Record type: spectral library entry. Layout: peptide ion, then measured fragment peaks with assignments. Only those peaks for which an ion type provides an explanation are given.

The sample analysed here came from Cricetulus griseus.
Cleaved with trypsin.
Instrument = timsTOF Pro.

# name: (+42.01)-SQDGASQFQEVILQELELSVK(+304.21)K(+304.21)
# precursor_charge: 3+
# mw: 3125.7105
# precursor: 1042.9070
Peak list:
120.082	454 = Imm-F
373.135	234 = b3
430.157	412 = b4
1069.737	338 = y4
1182.803	180 = y5
1428.657	308 = b13-NH3
1553.975	233 = y8
1682.047	664 = y9
1795.110	1000 = y10
1908.197	891 = y11
2136.311	340 = y13
2411.455	548 = y15
2980.650	165 = y21-NH3
$$$$
Confidence: confident, 99%

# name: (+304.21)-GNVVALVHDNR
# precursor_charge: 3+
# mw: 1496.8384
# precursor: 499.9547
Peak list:
110.072	1000 = Imm-H
158.093	103 = y1-NH3
175.120	98 = y1
289.162	55 = y2
362.234	86 = b1
404.188	41 = y3
448.278	84 = a2
476.277	442 = b2
524.221	37 = y4-NH3
541.246	60 = y4
547.351	187 = a3
575.347	344 = b3
640.312	85 = y5
646.422	36 = a4
674.411	107 = b4
753.401	48 = y6
824.435	74 = y7
923.502	50 = y8
$$$$
Confidence: confident, 99%

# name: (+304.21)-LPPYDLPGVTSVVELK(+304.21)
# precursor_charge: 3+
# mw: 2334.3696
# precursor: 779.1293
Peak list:
136.076	198 = Imm-Y
390.306	58 = a1
418.300	646 = b1
451.320	324 = y1
473.200	245 = int PPYD
541.301	53 = int PGVTSV
564.405	337 = y2
586.288	169 = int PPYDL
693.443	453 = y3
775.474	200 = b4
792.511	518 = y4
890.495	1000 = b5
891.585	67 = y5
978.613	169 = y6
1003.573	701 = b6
$$$$
Confidence: confident, 99%

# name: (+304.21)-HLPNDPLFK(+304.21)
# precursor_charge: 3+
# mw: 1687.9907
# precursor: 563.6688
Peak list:
110.072	1000 = Imm-H
305.217	122 = whole tag
414.280	263 = a1
442.274	537 = b1
451.319	203 = y1
527.366	98 = a2
555.357	387 = b2
598.386	260 = y2
711.474	153 = y3
$$$$
Confidence: confident, 99%